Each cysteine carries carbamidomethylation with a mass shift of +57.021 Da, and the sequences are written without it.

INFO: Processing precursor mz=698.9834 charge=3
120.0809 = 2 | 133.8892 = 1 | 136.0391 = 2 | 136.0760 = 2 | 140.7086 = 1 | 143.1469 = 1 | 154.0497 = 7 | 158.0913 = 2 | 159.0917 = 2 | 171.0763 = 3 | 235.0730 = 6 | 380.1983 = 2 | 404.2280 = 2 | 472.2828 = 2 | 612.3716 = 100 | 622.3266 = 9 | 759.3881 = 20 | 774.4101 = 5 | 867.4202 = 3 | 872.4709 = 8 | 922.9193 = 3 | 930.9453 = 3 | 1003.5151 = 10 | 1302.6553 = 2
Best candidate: SM(+15.99)QDEWDALMLHAFTQR
Confidence: 90%
PTMs: oxidation on M2 | Molecular formula: C90H135N25O29S2 | Calculated mass: 2093.9299 Da | Matched intensity: 36% | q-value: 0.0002 | Precursor neutral mass: 2093.928 Da | Residues the ladder does not order: S1-M2, Q3-W6, D7-L9, A13-F14, T15-R17
Peaks accounted for: 120.0809 [immonium F]; 158.0913 [y1-NH3]; 159.0917 [immonium W]; 171.0763 [b2-CH4SO]; 235.0730 [b2]; 380.1983 [y6²⁺]; 404.2280 [y3]; 622.3266 [y5]; 759.3881 [y6]; 872.4709 [y7]; 930.9453 [y15²⁺]; 1003.5151 [y8]; 1302.6553 [y11]

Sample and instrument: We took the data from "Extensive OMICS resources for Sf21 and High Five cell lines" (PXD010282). Organisms in this study: Spodoptera frugiperda and Trichoplusia ni. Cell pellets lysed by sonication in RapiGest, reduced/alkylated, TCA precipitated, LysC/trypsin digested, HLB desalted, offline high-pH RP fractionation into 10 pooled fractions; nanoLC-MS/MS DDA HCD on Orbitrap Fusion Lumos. Enzymatic digestion was performed using trypsin. Charge deconvolution was applied to those fragments whose charge was readable.